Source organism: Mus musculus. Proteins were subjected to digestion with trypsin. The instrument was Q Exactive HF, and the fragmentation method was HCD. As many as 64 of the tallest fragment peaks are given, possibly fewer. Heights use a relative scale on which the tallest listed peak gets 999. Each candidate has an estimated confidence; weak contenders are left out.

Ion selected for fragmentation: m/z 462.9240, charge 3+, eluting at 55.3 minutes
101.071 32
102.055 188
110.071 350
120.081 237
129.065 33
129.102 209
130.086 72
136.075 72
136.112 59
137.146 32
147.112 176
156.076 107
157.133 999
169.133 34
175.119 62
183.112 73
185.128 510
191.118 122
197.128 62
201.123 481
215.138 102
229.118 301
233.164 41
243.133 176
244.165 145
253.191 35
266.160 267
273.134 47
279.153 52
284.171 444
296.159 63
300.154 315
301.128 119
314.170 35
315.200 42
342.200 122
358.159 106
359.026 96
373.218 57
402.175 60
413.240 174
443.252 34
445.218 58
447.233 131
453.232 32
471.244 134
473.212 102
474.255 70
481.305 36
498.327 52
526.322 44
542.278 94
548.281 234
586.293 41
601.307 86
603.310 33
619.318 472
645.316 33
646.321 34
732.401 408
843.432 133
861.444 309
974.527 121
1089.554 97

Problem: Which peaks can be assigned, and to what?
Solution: 157.133 is a2 | 185.128 is b2 | 201.123 is int LD-28 | 619.318 is y5 | 284.171 is y2 | 732.401 is y6 | 110.071 is imm H | 300.154 is int ALD | 861.444 is y7 | 229.118 is int LD | 266.160 is y2-18 | 548.281 is y4 | 129.102 is y1-18 | 102.055 is imm E | 147.112 is y1 | 243.133 is int IE | 413.240 is b4 | 471.244 is int LDIE | 843.432 is y7-18 | 447.233 is y3 | 342.200 is int LDI | 974.527 is y8 | 301.128 is int YH | 358.159 is int DIE | 473.212 is int ATYH | 215.138 is int IE-28 | 1089.554 is y9 | 601.307 is y5-18 | 136.075 is imm Y | 130.086 is y1-17 | 296.159 is int EIA-18 | 402.175 is int TYH | 498.327 is a5 | 273.134 is int YH-28 | 526.322 is b5 | 314.170 is int EIA

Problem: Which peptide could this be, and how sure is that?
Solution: LALDIEIATYHK [very high, 99%]

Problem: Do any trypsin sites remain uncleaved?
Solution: Missed sites: 0.